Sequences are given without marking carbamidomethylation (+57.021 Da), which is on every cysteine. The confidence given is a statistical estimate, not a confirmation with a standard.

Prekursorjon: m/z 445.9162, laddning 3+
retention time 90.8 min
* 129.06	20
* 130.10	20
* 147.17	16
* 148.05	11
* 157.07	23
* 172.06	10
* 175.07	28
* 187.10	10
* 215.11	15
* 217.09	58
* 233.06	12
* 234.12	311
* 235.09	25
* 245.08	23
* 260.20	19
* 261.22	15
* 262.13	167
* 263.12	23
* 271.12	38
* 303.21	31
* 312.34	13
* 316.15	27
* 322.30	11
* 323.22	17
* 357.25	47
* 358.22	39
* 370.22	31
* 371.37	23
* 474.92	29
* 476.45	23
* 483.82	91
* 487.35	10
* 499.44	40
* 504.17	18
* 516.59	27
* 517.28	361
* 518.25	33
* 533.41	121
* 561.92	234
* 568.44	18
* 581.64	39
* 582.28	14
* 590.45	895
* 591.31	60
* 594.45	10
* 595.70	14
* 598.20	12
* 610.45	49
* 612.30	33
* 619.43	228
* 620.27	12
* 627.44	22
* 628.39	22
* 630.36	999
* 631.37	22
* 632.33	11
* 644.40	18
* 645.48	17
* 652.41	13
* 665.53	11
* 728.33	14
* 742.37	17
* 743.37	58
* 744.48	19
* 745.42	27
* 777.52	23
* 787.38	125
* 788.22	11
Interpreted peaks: 129.06 a2+; 175.07 y1+; 271.12 b3+; 370.22 b4+; 483.82 y8++; 533.41 y9++; 590.45 y10++; 612.30 b6+
Rank 1: GVNVEIEVIAHR
Certainty: moderate
Close rivals: GVNVEIEVLAHR (very low)
Mass alone cannot separate the I and L versions.

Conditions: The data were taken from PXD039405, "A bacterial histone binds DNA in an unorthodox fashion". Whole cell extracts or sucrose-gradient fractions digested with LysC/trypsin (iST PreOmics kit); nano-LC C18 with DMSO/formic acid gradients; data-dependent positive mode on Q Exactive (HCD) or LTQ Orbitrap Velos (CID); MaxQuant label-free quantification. Conditions of this sample: organism: Bdellovibrio bacteriovorus; material: cells; extract: sucrose gradient top fraction (soluble cytosolic proteins); method: LTQ Orbitrap Velos, CID, 120 min stepped gradient. Protease: trypsin. Dissociation method: CID. Fragment masses are of low resolution, good to about 0.5 m/z.